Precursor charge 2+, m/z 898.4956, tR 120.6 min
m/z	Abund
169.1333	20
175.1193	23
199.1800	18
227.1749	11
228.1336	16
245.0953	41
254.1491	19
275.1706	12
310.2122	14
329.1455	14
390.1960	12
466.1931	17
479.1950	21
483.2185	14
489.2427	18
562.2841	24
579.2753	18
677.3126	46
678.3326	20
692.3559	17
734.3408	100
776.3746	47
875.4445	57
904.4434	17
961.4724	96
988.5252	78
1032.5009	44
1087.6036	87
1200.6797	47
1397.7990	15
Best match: INDGPVLVLVVDTADQK [confident, 99%]
Modifications: none
Molecular formula: C79H134N20O27
Intensity explained: 50%
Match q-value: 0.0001
Species: Chlamydomonas reinhardtii
Measured neutral mass: 1794.977 Da
Order not fixed by the main ion series: I1-N2, D3-V6, T13-A14, Q16-K17
Fragment assignments:
  228.1336 b2
  254.1491 internal GPV
  275.1706 y2
  310.2122 internal PVL
  390.1960 y3
  562.2841 y5
  579.2753 b6-NH3
  677.3126 y6
  692.3559 b7-NH3
  776.3746 y7
  875.4445 y8
  988.5252 y9
  1087.6036 y10
  1200.6797 y11

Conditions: The specimen is from Chlamydomonas reinhardtii. Sample conditions: material: soluble secretome of mating gametes; extract: SDS-PAGE gel slice, tryptic digest. enzyme=trypsin. Acquired on Orbitrap Fusion.